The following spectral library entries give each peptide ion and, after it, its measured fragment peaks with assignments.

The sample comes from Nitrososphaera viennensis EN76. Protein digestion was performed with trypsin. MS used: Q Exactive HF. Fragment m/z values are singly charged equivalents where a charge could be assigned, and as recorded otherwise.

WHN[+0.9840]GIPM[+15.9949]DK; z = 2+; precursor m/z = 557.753
84.08(220) K-NH3 immonium
86.10(363) L/I immonium
87.06(72)
110.07(150) H immonium
129.10(1000) y1-H2O
130.09(88) y1-NH3
147.11(301) y1
159.09(121) W immonium
166.06(59)
173.13(75)
183.15(181)
186.12(75)
197.16(72)
201.12(85)
211.14(243)
214.12(57)
224.12(72)
242.19(500)
244.17(143)
255.17(248)
256.12(78)
259.10(101)
260.20(250)
270.18(96)
280.17(201)
283.16(194)
295.14(202)
298.18(727)
307.12(104)
313.15(430)
324.15(339) b2
340.19(67)
347.23(910)
358.17(58)
365.25(121)
383.27(253)
384.22(173)
393.25(398)
411.26(277)
412.22(202)
429.27(102)
442.19(56)
442.23(189) y4-CH4SO
460.31(193)
470.30(56)
492.23(58)
506.23(355) y4
523.25(57)
539.36(294)
541.26(142)
609.28(58) b5
676.34(83) y6
705.34(61)
727.36(113) y7-CH4SO
776.38(106)
791.36(142) y7
847.42(433)
864.42(115) y8-CH4SO
874.36(93)
928.42(347) y8
960.50(102)
1033.47(200)
1097.47(189)
1114.50(94) precursor
Confidence: good

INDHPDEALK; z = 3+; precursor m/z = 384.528
84.04(19) E-H2O immonium
84.08(117) K-NH3 immonium
85.10(54)
86.10(1000) L/I immonium
91.05(661)
91.06(24)
110.07(209) H immonium
112.09(33)
120.08(52)
129.10(160) y1-H2O
130.09(112) y1-NH3
136.08(19)
147.11(208) y1
149.02(57)
156.08(23)
158.96(19)
167.06(62)
169.13(17)
175.12(77)
183.11(29)
183.15(21)
210.30(60)
221.08(24)
225.04(143)
225.10(22) int(DH-CO)
227.02(19)
234.14(17)
236.07(19)
239.09(161)
253.09(75) int(DH)
260.20(33) y2
264.17(29)
295.10(75)
299.06(48)
313.11(25)
322.11(24)
331.23(45) y3
336.68(24) y6²⁺
349.13(58)
350.11(31)
367.07(61)
367.14(69) int(NDH)
375.74(21)
402.96(36)
413.17(47) int(PDEA)
460.28(46) y4
462.72(22) y8²⁺
493.71(19)
498.26(19)
502.72(18)
526.25(20) int(PDEAL)
540.24(17)
575.30(25) y5
654.28(34)
672.36(304) y6
708.25(21)
767.49(415)
769.50(205)
779.29(89)
809.41(151) y7
892.38(60) b8
934.42(44)
1021.46(78) y9-NH3
1038.48(142) y9
Confidence: firm